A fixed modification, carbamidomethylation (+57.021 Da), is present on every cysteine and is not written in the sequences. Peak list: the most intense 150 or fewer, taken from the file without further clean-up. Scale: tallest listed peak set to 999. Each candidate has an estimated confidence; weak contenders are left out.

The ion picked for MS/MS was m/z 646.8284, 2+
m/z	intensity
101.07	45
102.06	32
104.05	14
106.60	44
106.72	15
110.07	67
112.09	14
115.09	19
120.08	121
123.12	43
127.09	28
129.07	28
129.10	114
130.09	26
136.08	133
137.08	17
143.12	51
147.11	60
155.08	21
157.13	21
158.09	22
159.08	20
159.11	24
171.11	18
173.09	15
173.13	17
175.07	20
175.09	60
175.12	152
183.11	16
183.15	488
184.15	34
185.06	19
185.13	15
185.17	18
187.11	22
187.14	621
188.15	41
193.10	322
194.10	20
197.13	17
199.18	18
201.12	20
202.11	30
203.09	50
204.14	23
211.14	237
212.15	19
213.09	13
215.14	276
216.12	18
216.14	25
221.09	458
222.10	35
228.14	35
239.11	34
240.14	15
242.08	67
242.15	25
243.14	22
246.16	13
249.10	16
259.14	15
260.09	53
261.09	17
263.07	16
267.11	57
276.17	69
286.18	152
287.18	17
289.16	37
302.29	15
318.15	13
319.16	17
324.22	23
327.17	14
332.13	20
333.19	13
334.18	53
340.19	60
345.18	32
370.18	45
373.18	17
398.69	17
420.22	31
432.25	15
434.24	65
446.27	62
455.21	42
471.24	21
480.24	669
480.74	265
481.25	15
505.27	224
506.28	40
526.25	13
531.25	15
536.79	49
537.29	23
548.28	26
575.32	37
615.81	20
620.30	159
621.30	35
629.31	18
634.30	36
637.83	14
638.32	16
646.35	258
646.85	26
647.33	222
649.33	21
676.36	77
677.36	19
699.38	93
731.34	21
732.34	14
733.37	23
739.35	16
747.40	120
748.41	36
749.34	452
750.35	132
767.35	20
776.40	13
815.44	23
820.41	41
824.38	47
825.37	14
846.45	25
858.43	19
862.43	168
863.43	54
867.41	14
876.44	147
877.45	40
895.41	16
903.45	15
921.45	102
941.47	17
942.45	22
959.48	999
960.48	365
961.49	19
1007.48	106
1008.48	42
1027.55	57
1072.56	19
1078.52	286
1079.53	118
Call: TIAMEATEGLTR
Certainty: 0.99
Backbone bonds with an ion: 9 of 11; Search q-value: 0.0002; Taxon: Ectocarpus siliculosus; Neutral mass: 1291.642 Da; Order taken from the database: T1-I2, G9-L10
Fragment assignments:
* 102.06 = imm. E
* 104.05 = imm. M
* 112.09 = imm. R-NH3
* 158.09 = y1-NH3
* 175.12 = y1
* 187.14 = a2
* 188.15 = a2 isotope
* 197.13 = b2-H2O
* 215.14 = b2
* 216.14 = b2 isotope
* 259.14 = y2-NH3
* 276.17 = y2
* 286.18 = b3
* 287.18 = b3 isotope
* 332.13 = internal AME
* 446.27 = y4
* 531.25 = y10-NH3^2
* 575.32 = y5
* 637.83 = precursor-H2O^2
* 638.32 = precursor-NH3^2
* 676.36 = y6
* 677.36 = y6 isotope
* 747.40 = y7
* 748.41 = y7 isotope
* 858.43 = y8-H2O
* 876.44 = y8
* 877.45 = y8 isotope
* 1007.48 = y9
* 1008.48 = y9 isotope
* 1078.52 = y10
* 1079.53 = y10 isotope

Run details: Sampled organism(s): Ectocarpus siliculosus. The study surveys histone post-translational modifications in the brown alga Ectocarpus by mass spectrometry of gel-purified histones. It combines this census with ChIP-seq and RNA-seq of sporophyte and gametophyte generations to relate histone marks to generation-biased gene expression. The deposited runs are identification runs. The sample: strain: Ec32; material: histones from isolated nuclei; extract: acid-extracted histones, SDS-PAGE gel band, protease digest. Proteolytic enzyme: trypsin. Spectra were acquired by HCD fragmentation; the instrument was Q Exactive HF-X.